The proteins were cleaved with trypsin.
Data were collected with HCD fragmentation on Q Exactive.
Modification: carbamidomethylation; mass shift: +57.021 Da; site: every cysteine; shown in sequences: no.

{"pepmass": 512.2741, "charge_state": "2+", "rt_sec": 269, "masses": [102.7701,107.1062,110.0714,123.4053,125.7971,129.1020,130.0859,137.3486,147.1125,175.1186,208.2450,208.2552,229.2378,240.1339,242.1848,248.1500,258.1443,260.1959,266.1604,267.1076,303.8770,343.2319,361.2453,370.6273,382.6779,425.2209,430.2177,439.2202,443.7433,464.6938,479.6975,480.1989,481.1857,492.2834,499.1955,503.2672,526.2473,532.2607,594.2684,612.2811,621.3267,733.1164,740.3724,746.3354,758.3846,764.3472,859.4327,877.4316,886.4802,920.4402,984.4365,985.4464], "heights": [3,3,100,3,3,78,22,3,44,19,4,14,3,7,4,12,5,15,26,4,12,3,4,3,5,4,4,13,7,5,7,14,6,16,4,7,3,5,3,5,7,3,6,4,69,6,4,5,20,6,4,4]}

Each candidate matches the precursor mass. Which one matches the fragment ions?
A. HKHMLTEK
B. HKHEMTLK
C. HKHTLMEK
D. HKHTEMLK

B.

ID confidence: 0.99
Assigned peaks: 110.0714 imm(H); 129.1020 y1-H2O; 758.3846 y6; 147.1125 y1; 266.1604 b2; 130.0859 y1-NH3; 886.4802 y7; 492.2834 y4; 260.1959 y2; 439.2202 b7^2+; 248.1500 b2-H2O; 443.7433 y7^2+; 621.3267 y5; 503.2672 prec-H2O^2+; 764.3472 b6; 740.3724 y6-H2O; 877.4316 b7; 532.2607 b4; 382.6779 b6^2+; 242.1848 y2-H2O; 499.1955 internal HEMT; 361.2453 y3; 430.2177 b7-H2O^2+; 746.3354 b6-H2O; 267.1076 internal HE; 343.2319 y3-H2O